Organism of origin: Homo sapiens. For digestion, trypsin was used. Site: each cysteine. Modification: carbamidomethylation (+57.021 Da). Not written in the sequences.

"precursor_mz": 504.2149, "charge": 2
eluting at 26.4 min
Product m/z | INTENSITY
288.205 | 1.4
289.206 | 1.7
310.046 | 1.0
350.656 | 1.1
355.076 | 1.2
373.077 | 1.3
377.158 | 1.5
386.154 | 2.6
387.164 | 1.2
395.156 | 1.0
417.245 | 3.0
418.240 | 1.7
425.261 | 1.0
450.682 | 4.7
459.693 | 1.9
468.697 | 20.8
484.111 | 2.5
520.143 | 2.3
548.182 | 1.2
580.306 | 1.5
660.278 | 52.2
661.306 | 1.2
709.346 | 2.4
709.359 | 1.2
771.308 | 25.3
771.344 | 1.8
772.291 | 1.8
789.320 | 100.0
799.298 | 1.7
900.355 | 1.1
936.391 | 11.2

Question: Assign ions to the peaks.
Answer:
288.205,y2
386.154,y5-H2O++
417.245,y3
459.693,y6-H2O++
468.697,y6++
660.278,y4
771.308,y5-H2O
772.291,y5-NH3
789.320,y5
936.391,y6

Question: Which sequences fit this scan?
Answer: AFEY[Phospho]EIR (99%)

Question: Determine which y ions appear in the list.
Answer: y2, y3, y4, y5 and y6.

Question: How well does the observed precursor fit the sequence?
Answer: m/z calculated: 504.2153. Resulting error: -0.9 ppm.

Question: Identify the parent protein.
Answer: Mitotic checkpoint serine/threonine-protein kinase BUB1 beta (BUB1B, O60566), residues 61 to 67.